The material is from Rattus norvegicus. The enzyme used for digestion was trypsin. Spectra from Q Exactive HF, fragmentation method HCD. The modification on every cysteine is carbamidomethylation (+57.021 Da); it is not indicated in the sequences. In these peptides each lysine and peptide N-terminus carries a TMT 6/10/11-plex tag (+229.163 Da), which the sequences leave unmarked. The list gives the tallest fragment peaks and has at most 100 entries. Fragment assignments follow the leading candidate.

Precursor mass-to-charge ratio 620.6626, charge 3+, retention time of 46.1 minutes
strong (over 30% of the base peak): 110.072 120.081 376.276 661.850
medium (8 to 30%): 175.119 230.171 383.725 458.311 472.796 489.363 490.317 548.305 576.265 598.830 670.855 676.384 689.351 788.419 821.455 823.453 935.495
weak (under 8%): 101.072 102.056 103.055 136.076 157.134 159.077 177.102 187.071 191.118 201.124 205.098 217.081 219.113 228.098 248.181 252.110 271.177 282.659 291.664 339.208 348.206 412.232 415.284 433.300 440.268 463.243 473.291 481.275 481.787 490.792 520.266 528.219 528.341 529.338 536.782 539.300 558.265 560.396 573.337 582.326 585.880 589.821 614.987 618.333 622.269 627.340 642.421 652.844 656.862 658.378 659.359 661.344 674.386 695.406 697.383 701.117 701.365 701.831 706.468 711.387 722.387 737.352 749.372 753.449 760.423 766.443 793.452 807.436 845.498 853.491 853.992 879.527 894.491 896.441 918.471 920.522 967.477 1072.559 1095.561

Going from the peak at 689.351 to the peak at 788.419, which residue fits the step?
gap=99.068; residue=valine (V); residue mass=99.068

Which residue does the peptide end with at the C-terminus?
R = arginine.

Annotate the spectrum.
175.119 is y(1) +R | 458.311 is y(4) +AVI | 573.337 is y(5) +D | 674.386 is y(6) +T | 821.455 is y(7) +F | 935.495 is y(8) +N | 1072.559 is y(9) +H | 536.782 is y(9)(2+) | 576.265 is b(3) +ACD | 689.351 is b(4) +L | 788.419 is b(5) +V | 463.243 is b(6)(2+) +H | 520.266 is b(7)(2+) +N | 701.831 is b(10)(2+) +FTD | 737.352 is b(11)(2+) +A | 271.177 is y(2)-17 | 918.471 is y(8)-17 | 760.423 is a(5) | 614.987 is prec-17(3+) | 110.072 is immonium H | 120.081 is immonium F | 230.171 is intact tag

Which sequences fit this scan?
ACDLVHNFTDAVIR
Match confidence: 99%
Probably mixed in: NHTLALTDTGSVFAFGENK, 4+, precursor 620.84. Ions: 376.276 is y(1) | 481.275 is b(2) | 490.317 is y(2) | 582.326 is b(3) | 676.384 is y(4) | 695.406 is b(4) | 766.443 is b(5) | 823.453 is y(5) | 879.527 is b(6) | 894.491 is y(6)